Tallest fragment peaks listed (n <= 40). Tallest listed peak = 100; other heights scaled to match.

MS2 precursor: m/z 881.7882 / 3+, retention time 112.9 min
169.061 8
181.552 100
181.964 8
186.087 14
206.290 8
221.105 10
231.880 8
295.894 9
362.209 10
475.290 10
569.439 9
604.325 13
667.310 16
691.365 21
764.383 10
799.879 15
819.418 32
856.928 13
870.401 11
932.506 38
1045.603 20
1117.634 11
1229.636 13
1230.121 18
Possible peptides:
* GQQDEALQSLKEAEALIQSEQLSK, 0.90
Formula: C111H187N31O43; Bond coverage: 8 of 23; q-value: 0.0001; Neutral mass: 2642.343 Da; Residues whose order the peaks leave open: G1-Q2, Q3-Q8, S9-A15, Q21-K24
Assigned peaks: 932.506 y_8, 819.418 y_7, 691.365 y_6, 1045.603 y_9, 799.879 b_15++, 186.087 b_2, 604.325 y_5, 1229.636 y_22++, 870.401 b_8, 475.290 y_4, 169.061 b_2-NH3

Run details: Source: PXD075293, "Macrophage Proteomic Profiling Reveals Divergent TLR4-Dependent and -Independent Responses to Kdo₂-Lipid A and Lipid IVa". The biological material was derived from Mus musculus. Enzymatic digestion was performed using trypsin. Instrument: LTQ Orbitrap Elite, HCD.